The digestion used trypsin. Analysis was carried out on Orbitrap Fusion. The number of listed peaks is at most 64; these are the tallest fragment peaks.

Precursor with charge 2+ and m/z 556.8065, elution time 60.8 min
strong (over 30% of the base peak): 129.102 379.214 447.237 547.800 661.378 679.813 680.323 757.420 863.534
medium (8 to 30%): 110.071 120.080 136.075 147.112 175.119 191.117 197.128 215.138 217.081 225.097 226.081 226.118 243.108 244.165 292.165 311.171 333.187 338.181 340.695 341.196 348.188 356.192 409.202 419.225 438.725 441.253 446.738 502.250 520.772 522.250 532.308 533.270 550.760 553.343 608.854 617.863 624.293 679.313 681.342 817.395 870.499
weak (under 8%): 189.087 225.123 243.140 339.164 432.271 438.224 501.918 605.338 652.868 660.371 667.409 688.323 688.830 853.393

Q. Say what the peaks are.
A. y1 +K = 147.112 | y4 +GSG = 348.188 | y5 +A = 419.225 | y6 +L = 532.308 | y7 +Q = 660.371 | y8 +P = 757.420 | y8(2+) = 379.214 | y9 +L = 870.499 | b2 +QN = 243.108 | b3 +L = 356.192 | y1-H2O = 129.102 | b2-H2O = 225.097 | b2-NH3 = 226.081 | b3-H2O = 338.181 | b3-NH3 = 339.164 | p-H2O(2+) = 547.800

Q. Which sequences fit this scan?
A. QNLPQLAGSGK [99%]

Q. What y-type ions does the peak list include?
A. y1, y4, y5, y6, y7, y8 and y9.

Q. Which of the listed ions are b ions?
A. b2 and b3.

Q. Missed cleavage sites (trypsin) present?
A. Count: 0.

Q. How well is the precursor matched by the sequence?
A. Since the calculated m/z is 556.8066, the error works out to -0.1 ppm.